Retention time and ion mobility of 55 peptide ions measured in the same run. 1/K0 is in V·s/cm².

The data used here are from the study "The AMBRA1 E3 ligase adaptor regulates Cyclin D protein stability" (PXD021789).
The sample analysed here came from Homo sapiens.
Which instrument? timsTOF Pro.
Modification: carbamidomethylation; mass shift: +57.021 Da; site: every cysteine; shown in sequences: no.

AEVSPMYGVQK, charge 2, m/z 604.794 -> 1/K0 0.912, RT 12.1 min
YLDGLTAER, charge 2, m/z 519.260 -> 1/K0 0.874, RT 14.0 min
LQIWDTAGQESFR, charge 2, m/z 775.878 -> 1/K0 1.046, RT 21.9 min
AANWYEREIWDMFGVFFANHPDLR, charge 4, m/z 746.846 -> 1/K0 0.965, RT 42.2 min
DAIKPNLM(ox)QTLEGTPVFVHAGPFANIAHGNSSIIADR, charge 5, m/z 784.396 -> 1/K0 1.044, RT 29.6 min
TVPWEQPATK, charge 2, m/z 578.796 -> 1/K0 0.890, RT 13.6 min
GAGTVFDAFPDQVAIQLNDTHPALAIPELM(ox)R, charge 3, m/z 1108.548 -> 1/K0 1.117, RT 35.2 min
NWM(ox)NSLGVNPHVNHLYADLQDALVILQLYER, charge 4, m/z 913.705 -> 1/K0 1.035, RT 40.8 min
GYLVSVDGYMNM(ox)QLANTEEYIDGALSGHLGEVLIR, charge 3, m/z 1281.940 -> 1/K0 1.211, RT 38.7 min
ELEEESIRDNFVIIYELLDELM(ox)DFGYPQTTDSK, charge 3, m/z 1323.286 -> 1/K0 1.216, RT 46.9 min
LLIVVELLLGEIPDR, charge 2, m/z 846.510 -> 1/K0 1.097, RT 45.5 min
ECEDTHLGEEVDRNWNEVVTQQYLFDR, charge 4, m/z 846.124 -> 1/K0 1.028, RT 26.9 min
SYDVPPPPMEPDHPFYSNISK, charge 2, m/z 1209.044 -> 1/K0 1.263, RT 22.0 min
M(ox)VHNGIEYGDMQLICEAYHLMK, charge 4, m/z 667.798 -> 1/K0 0.909, RT 30.3 min
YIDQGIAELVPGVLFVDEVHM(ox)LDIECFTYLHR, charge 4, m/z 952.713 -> 1/K0 1.131, RT 42.4 min
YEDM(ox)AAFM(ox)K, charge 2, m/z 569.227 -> 1/K0 0.896, RT 8.2 min
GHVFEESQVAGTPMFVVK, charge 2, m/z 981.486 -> 1/K0 1.182, RT 22.1 min
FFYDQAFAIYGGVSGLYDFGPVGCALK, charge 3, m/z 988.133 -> 1/K0 1.054, RT 39.2 min
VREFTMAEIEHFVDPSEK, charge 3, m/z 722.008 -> 1/K0 0.955, RT 26.6 min
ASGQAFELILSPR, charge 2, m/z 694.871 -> 1/K0 1.031, RT 25.0 min
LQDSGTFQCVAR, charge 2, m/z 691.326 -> 1/K0 0.973, RT 12.4 min
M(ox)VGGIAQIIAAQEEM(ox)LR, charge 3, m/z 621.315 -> 1/K0 0.897, RT 28.7 min
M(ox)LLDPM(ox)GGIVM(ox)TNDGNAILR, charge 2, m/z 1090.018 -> 1/K0 1.234, RT 23.6 min
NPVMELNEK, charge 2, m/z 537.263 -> 1/K0 0.878, RT 11.6 min
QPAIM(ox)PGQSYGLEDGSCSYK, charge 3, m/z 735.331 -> 1/K0 0.999, RT 17.0 min
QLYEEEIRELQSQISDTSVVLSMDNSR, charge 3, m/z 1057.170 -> 1/K0 1.063, RT 33.3 min
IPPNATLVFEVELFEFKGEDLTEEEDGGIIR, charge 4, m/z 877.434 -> 1/K0 1.062, RT 38.7 min
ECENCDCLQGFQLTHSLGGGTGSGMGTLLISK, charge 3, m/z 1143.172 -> 1/K0 1.142, RT 28.1 min
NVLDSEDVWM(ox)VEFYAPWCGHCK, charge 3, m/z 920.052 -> 1/K0 1.026, RT 33.1 min
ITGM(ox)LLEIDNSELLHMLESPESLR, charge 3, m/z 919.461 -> 1/K0 1.064, RT 36.2 min
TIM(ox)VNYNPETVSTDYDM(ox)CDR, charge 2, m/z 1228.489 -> 1/K0 1.261, RT 19.6 min
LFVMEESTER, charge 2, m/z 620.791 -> 1/K0 0.928, RT 12.7 min
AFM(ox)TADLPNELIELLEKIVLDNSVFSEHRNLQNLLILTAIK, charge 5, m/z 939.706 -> 1/K0 1.125, RT 47.0 min
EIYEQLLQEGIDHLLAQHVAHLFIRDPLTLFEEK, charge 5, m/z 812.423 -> 1/K0 1.039, RT 42.6 min
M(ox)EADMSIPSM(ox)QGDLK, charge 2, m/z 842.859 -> 1/K0 1.049, RT 13.1 min
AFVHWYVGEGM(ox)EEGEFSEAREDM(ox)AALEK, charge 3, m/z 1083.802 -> 1/K0 1.118, RT 22.6 min
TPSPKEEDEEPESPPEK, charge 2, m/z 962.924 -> 1/K0 1.103, RT 7.1 min
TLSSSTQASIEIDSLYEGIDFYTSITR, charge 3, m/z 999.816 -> 1/K0 1.161, RT 38.5 min
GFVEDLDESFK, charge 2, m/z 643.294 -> 1/K0 0.957, RT 22.7 min
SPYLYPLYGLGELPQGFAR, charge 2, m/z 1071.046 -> 1/K0 1.227, RT 34.2 min
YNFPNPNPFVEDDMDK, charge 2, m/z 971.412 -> 1/K0 1.167, RT 24.7 min
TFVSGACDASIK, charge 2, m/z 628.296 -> 1/K0 0.915, RT 12.6 min
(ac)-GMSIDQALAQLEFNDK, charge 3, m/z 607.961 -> 1/K0 0.914, RT 21.3 min
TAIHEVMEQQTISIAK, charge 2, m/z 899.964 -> 1/K0 1.133, RT 17.7 min
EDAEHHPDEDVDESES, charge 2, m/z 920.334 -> 1/K0 1.046, RT 4.7 min
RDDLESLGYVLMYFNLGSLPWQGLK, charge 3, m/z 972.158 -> 1/K0 1.029, RT 45.2 min
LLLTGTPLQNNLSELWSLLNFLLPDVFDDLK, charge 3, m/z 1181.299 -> 1/K0 1.175, RT 47.3 min
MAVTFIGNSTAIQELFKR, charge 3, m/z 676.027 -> 1/K0 0.955, RT 31.3 min
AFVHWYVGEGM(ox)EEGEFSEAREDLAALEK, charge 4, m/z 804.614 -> 1/K0 1.031, RT 28.0 min
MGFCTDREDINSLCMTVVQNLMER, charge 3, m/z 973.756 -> 1/K0 1.047, RT 34.0 min
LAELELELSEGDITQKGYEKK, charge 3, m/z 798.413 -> 1/K0 1.072, RT 41.1 min
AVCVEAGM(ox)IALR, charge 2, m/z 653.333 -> 1/K0 0.963, RT 18.4 min
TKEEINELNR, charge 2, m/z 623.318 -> 1/K0 0.929, RT 6.5 min
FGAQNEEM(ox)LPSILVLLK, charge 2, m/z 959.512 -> 1/K0 1.163, RT 35.4 min
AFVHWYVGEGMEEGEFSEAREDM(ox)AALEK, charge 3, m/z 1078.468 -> 1/K0 1.113, RT 26.3 min